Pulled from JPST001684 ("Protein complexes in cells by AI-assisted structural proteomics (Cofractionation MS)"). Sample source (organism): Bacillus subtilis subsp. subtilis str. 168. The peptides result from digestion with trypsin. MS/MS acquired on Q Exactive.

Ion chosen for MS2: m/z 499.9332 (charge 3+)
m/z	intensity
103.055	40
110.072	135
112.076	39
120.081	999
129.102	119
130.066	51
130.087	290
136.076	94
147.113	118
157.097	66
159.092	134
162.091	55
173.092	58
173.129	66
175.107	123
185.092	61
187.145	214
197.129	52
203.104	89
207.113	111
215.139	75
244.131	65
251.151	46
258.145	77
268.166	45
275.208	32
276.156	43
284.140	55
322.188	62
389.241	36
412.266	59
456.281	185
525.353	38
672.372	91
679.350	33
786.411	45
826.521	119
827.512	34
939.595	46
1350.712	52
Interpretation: FSLNHLNPWLEK
Match confidence: high, 99%
Close rivals: none
PTMs: none
Calculated monoisotopic mass: 1496.7776 Da
Explained intensity: 58%
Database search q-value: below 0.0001
Protein: Uncharacterized protein YceG (yceG, O34809)
Labelled peaks:
110.072,immonium H
120.081,immonium F
129.102,y1-H2O
130.066,y2-NH3²⁺
130.087,y1-NH3
147.113,y1
159.092,immonium W
207.113,a2
251.151,int. HL
258.145,y2-H2O
276.156,y2
284.140,int. PW
389.241,y3
672.372,y5
786.411,y6
1350.712,y11